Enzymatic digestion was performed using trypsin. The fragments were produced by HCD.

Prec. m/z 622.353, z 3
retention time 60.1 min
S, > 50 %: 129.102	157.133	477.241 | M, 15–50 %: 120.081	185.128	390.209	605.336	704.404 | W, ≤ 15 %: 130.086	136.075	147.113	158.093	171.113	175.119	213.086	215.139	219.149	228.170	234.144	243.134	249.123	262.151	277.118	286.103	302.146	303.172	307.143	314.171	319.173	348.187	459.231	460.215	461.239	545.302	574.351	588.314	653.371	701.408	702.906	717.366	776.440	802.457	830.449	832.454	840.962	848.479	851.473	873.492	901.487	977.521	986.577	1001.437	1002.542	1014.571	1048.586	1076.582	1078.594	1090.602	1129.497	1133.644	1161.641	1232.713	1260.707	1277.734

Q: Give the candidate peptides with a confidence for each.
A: ALEFVARNLFVKSAGSR - 99%

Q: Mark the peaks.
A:
- 175.119: y1
- 262.151: y2
- 319.173: y3
- 390.209: y4
- 477.241: y5
- 605.336: y6
- 303.172: y6²⁺
- 704.404: y7
- 851.473: y8
- 1078.594: y10
- 653.371: y12²⁺
- 702.906: y13²⁺
- 776.440: y14²⁺
- 840.962: y15²⁺
- 185.128: b2
- 314.171: b3
- 461.239: b4
- 901.487: b8
- 1014.571: b9
- 1161.641: b10
- 1260.707: b11
- 802.457: b15²⁺
- 158.093: y1-NH3
- 302.146: y3-NH3
- 459.231: y5-H2O
- 460.215: y5-NH3
- 588.314: y6-NH3
- 832.454: y15-NH3²⁺
- 157.133: a2
- 873.492: a8
- 986.577: a9
- 1133.644: a10
- 1232.713: a11
- 171.113: internal VA
- 215.139: internal LE-CO
- 228.170: internal VK
- 243.134: internal LE
- 249.123: internal EF-CO
- 277.118: internal EF
- 120.081: imm(F)